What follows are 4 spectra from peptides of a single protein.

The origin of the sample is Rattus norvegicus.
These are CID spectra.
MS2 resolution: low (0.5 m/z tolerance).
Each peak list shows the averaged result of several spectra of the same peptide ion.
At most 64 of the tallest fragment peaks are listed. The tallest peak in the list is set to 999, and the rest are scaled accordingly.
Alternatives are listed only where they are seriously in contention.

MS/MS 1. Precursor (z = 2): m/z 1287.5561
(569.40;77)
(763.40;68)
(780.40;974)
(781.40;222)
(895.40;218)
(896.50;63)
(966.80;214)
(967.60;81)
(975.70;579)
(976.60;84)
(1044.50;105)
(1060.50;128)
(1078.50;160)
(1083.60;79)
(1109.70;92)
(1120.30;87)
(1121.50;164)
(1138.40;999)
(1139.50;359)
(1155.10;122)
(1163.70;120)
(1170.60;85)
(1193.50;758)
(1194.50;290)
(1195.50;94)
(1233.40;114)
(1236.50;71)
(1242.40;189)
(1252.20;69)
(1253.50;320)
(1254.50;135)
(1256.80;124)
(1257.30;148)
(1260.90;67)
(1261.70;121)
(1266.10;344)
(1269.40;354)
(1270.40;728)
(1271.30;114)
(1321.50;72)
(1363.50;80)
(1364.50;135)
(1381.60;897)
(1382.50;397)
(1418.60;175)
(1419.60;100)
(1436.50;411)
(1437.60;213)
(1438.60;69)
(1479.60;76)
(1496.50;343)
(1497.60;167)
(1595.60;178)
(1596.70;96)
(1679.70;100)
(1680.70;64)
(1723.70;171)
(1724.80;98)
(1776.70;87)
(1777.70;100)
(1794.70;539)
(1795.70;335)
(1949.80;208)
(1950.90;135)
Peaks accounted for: 780.40 is y6 | 895.40 is y7 +D | 1138.40 is y9 +NE | 1253.50 is y10 +D | 1381.60 is y11 +K | 1496.50 is y12 +D | 1595.60 is y13 +V | 1723.70 is y14 +K | 1949.80 is y16 +PE | 975.70 is y16^2+ | 1083.60 is y18^2+ +SE | 1163.70 is y19^2+ +C[+57.0215] | 1078.50 is b9 | 1193.50 is b10 +D | 1321.50 is b11 +K | 1436.50 is b12 +D | 1679.70 is b14 +NE | 1794.70 is b15 +D | 763.40 is y6-17 | 1236.50 is y10-17 | 1363.50 is y11-18 | 1364.50 is y11-17 | 1479.60 is y12-17 | 1060.50 is b9-18 | 1418.60 is b12-18 | 1776.70 is b15-18 | 781.40 is y6 iso1 | 896.50 is y7 iso1 | 1139.50 is y9 iso1 | 1194.50 is b10 iso1 | 1254.50 is y10 iso1 | 1382.50 is y11 iso1 | 1437.60 is b12 iso1 | 1497.60 is y12 iso1 | 1596.70 is y13 iso1 | 1680.70 is b14 iso1 | 1724.80 is y14 iso1 | 1795.70 is b15 iso1 | 1950.90 is y16 iso1
Putative IDs:
* TFC[+57.0215]SEPEKVDKDNEDFQESNR | 0.99

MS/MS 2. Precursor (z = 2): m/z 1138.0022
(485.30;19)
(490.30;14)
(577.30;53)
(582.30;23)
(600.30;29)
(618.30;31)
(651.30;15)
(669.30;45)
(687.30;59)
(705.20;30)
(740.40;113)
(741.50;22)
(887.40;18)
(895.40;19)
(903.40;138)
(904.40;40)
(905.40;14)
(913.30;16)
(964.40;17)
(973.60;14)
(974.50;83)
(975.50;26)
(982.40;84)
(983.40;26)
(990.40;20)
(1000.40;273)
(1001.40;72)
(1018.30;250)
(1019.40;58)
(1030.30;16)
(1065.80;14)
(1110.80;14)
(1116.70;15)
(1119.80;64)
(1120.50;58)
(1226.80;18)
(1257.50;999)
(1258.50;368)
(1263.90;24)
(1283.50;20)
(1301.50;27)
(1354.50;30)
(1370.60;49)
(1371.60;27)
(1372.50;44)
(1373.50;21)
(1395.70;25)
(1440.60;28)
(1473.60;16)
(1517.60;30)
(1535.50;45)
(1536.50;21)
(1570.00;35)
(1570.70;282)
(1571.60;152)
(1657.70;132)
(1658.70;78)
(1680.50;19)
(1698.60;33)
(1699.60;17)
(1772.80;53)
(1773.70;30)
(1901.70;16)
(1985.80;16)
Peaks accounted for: 490.30 is y4 | 577.30 is y5 +S | 740.40 is y6 +Y | 903.40 is y7 +Y | 974.50 is y8 +A | 1257.50 is y10 +PW | 1370.60 is y11 +I | 1570.70 is y13 +PC | 1657.70 is y14 +S | 1772.80 is y15 +D | 618.30 is b7 | 705.20 is b8 +S | 1018.30 is b11 +PCI | 1301.50 is b13 +PW | 1372.50 is b14 +A | 1535.50 is b15 +Y | 1698.60 is b16 +Y | 600.30 is b7-18 | 687.30 is b8-18 | 1000.40 is b11-18 | 1283.50 is b13-18 | 1354.50 is b14-18 | 1517.60 is b15-18 | 741.50 is y6 iso1 | 904.40 is y7 iso1 | 975.50 is y8 iso1 | 1001.40 is b11-18 iso1 | 1019.40 is b11 iso1 | 1258.50 is y10 iso1 | 1371.60 is y11 iso1 | 1373.50 is b14 iso1 | 1536.50 is b15 iso1 | 1571.60 is y13 iso1 | 1658.70 is y14 iso1 | 1699.60 is b16 iso1 | 1773.70 is y15 iso1
Putative IDs:
* SGAGTEDSPCIPWAYYSTVDR | 0.99

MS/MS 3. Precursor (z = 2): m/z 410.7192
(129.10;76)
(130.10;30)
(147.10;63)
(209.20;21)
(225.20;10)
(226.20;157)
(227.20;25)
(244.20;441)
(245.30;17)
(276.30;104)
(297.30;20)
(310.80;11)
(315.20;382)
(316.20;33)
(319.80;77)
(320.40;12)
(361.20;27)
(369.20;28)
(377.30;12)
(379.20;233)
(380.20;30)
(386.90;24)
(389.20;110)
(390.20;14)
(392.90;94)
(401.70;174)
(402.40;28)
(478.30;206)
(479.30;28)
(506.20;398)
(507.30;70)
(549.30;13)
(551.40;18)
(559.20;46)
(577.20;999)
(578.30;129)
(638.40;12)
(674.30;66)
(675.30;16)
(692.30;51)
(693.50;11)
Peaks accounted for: 147.10 is y1 +K | 244.20 is y2 +P | 315.20 is y3 +A | 276.30 is y5^2+ +HV | 319.80 is y6^2+ +S | 506.20 is b5 | 577.20 is b6 +A | 674.30 is b7 +P | 129.10 is y1-18 | 226.20 is y2-18 | 692.30 is y7-17 | 389.20 is b4-18 | 559.20 is b6-18 | 379.20 is a4 | 478.30 is a5 | 401.70 is p-18^2+ | 507.30 is b5 iso1 | 578.30 is b6 iso1 | 675.30 is b7 iso1
Putative IDs:
* Q[-17.0265]ASHVAPK | 0.99

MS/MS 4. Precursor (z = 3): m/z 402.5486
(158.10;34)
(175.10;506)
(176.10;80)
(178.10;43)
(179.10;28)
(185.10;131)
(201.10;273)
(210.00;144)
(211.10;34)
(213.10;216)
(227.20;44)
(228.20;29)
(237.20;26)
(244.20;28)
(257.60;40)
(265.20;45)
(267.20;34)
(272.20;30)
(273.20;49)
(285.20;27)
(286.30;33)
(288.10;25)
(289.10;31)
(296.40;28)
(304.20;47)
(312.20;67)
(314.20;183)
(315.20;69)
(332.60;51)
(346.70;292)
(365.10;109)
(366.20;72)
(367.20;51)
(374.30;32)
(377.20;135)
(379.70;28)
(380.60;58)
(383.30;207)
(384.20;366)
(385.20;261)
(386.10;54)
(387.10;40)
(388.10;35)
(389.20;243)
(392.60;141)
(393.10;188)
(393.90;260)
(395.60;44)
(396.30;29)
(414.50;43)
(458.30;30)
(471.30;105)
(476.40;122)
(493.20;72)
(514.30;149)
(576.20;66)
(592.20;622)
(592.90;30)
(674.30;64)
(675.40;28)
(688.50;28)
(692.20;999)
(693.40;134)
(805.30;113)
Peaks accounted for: 175.10 is y1 +R | 304.20 is y2 +E | 201.10 is y3^2+ +P | 514.30 is y4 +I | 257.60 is y4^2+ | 471.30 is y7^2+ +IWQ | 265.20 is b2 +TY | 692.20 is b5 +IWQ | 346.70 is b5^2+ | 805.30 is b6 +I | 384.20 is y3-17
Putative IDs:
* TYIWQIPER | 0.99

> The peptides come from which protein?
Ceruloplasmin (Cp, P13635).

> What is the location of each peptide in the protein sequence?
TFCSEPEKVDKDNEDFQESNR (237-257), QASHVAPK (499-506), TYIWQIPER (850-858), SGAGTEDSPCIPWAYYSTVDR (859-879).

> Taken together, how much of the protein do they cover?
Coverage by residue: 59 of 1059 (6%).